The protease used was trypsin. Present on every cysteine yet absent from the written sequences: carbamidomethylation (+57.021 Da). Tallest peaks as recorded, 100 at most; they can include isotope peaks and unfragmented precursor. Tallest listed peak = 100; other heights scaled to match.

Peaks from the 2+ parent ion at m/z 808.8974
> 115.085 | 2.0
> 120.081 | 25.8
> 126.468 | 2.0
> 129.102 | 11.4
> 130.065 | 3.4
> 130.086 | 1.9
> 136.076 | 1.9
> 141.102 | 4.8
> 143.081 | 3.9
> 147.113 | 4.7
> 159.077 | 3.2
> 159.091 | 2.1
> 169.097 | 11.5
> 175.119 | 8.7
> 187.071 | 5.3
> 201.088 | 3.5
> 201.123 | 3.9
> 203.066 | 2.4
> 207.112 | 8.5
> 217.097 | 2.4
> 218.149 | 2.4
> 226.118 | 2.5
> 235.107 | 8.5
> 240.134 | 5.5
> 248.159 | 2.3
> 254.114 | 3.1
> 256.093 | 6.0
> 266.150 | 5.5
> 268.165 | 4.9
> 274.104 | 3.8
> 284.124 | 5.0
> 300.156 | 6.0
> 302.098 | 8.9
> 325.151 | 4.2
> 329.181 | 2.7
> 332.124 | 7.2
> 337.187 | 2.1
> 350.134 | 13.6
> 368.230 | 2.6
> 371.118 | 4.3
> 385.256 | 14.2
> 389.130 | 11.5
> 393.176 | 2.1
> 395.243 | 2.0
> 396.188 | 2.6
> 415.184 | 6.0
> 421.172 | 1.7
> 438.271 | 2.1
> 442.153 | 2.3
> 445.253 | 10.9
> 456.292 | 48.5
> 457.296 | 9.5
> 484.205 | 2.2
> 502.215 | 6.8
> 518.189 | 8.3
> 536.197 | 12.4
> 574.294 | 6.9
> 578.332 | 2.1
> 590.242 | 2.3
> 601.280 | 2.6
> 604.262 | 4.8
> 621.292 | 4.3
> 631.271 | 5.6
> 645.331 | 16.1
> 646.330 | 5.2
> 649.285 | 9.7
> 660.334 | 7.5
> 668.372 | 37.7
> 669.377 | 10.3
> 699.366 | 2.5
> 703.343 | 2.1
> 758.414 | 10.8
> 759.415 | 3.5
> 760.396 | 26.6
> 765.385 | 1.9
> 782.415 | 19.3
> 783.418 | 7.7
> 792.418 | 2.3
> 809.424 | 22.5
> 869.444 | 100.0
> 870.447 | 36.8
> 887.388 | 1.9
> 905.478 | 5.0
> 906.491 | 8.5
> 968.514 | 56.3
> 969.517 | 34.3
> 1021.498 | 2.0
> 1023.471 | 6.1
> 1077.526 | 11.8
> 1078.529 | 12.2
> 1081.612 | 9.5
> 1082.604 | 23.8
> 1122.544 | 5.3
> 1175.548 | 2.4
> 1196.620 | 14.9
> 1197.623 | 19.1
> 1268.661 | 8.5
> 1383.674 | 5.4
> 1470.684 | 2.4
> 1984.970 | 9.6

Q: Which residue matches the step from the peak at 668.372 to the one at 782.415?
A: The gap equals 114.043 and corresponds to asparagine (N), which has a residue mass of 114.043.

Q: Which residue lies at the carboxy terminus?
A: R (arginine).

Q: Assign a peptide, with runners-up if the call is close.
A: FSDADLVSNPDAPIR (confident)

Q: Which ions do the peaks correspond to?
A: y1 (175.119); y3 (385.256); y4 (456.292); y6 (668.372); y7 (782.415); y8 (869.444); y9 (968.514); y11 (1196.620); b2 (235.107); b3 (350.134); b4 (421.172); b5 (536.197); b6 (649.285); y3-NH3 (368.230); y7-NH3 (765.385); b2-H2O (217.097); b3-H2O (332.124); b5-H2O (518.189); b6-H2O (631.271); a2 (207.112); a4 (393.176); a6 (621.292); internal AP-CO (141.102); internal DA-CO (159.077); internal AP (169.097); internal DA (187.071); internal SD (203.066); internal SDA-H2O (256.093); internal SDA (274.104); internal PDA (284.124); internal ADL (300.156); internal DAD (302.098); internal SDAD (389.130); internal DADL (415.184); imm. F (120.081); y4 isotope (457.296); y6 isotope (669.377); y7 isotope (783.418); y8 isotope (870.447); y9 isotope (969.517); y11 isotope (1197.623)